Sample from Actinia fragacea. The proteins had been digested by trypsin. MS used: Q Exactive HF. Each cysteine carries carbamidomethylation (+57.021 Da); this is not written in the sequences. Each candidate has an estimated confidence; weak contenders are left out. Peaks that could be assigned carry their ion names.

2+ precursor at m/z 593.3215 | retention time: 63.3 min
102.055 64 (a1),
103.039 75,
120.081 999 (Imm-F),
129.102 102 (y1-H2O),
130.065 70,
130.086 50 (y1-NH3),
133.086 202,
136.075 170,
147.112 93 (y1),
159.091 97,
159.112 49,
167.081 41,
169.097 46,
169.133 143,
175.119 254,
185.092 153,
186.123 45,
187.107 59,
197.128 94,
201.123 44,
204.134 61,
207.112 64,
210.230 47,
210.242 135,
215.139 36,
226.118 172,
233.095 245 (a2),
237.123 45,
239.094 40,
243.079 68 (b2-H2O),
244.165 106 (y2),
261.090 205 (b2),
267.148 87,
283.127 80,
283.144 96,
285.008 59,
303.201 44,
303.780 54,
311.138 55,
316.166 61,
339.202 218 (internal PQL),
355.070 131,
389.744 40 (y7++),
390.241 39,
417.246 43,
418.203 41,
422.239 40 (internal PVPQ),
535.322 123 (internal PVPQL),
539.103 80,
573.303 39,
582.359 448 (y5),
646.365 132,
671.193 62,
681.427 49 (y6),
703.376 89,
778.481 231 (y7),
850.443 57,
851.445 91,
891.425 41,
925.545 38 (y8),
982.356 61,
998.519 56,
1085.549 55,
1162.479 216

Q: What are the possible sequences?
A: EMFPVPQLPK
Estimated probability: 0.99
Competing matches: n/a